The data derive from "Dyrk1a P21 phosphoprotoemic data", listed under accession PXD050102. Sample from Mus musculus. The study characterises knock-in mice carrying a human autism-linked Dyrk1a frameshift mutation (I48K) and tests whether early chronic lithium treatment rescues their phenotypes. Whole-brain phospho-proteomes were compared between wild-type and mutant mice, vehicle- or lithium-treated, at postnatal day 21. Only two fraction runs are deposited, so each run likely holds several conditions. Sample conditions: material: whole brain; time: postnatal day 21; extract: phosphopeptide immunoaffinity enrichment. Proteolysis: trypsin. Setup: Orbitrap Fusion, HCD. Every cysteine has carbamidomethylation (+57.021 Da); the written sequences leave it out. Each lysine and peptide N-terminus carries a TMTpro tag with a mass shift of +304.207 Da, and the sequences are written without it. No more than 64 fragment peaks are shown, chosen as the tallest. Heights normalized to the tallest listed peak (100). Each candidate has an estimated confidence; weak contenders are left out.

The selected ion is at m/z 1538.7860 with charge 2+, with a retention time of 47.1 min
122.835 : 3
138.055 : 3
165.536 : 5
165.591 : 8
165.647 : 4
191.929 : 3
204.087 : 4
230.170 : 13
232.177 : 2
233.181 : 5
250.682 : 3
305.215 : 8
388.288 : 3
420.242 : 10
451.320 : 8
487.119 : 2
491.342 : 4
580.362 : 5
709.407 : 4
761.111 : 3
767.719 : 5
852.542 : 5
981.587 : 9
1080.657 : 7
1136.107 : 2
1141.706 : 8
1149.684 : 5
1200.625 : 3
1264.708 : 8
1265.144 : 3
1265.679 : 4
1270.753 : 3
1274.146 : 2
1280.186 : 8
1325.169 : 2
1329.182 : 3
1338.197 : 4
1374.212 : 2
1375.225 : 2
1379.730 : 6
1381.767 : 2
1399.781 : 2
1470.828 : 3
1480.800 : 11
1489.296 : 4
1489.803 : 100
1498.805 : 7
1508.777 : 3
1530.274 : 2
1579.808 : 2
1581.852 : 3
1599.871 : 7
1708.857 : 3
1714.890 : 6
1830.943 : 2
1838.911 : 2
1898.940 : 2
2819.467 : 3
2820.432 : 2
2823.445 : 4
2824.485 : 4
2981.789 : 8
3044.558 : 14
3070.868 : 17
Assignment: DKEVS[Phospho]DDEAEEKEEK, confident
Mods: phosphorylation on S5 | Mass error: -2.2 ppm | Cleavages seen: 13 of 14 | Protein: Heat shock protein HSP 90-alpha (Hsp90aa1, P07901) | Protein positions: 227-241 | Measured neutral mass: 3075.557 Da
Fragment matches: y1 at 451.320; y2 at 580.362; y3 at 709.407; y4 at 1141.706; y5 at 1270.753; y6 at 1399.781; y7 at 1470.828; y8 at 1599.871; y9 at 1714.890; y14++ at 1329.182; b1 at 420.242; b2 at 852.542; b3 at 981.587; b4 at 1080.657; y6-H2O at 1381.767; y8-H2O at 1581.852; y11-H3PO4 at 1898.940; y14-H3PO4++ at 1280.186; b5-H3PO4 at 1149.684; b6-H3PO4 at 1264.708; b7-H3PO4 at 1379.730; b8-H3PO4 at 1508.777; b9-H3PO4 at 1579.808; b10-H3PO4 at 1708.857; parent-H3PO4++ at 1489.803; parent-NH3++ at 1530.274; tag ion at 305.215